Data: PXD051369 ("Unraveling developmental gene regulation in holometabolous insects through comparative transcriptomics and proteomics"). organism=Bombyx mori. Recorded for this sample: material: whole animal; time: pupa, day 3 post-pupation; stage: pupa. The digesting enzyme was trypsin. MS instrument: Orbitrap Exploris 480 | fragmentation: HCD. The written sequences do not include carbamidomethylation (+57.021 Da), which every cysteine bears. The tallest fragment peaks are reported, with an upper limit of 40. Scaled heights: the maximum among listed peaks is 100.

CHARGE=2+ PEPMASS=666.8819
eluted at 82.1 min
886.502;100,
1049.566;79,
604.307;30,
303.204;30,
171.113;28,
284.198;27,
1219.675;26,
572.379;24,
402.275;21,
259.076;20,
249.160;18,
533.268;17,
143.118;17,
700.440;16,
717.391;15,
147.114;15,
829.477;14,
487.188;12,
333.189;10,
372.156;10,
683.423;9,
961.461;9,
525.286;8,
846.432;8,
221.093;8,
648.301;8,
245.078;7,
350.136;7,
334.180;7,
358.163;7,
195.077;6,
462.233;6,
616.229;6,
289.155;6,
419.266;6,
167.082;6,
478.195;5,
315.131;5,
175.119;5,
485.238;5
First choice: IGIYGEQGLVGVK - confident
Elemental formula: C61H101N15O18
Calculated monoisotopic mass: 1331.7449 Da
Explained intensity: 67%
Cleavages seen: 10 of 12
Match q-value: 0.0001
Neutral mass: 1331.749 Da
Residues whose order the peaks leave open: G8-L9, G11-V12
Labelled peaks: 143.118 -> a2+; 147.114 -> y1+; 171.113 -> b2+; 221.093 -> internal YG; 284.198 -> b3+; 303.204 -> y3+; 315.131 -> internal GEQ; 334.180 -> internal GIY; 350.136 -> internal YGE; 372.156 -> internal GEQG; 402.275 -> y4+; 478.195 -> internal YGEQ; 525.286 -> y10++; 572.379 -> y6+; 700.440 -> y7+; 829.477 -> y8+; 886.502 -> y9+; 1049.566 -> y10+; 1219.675 -> y12+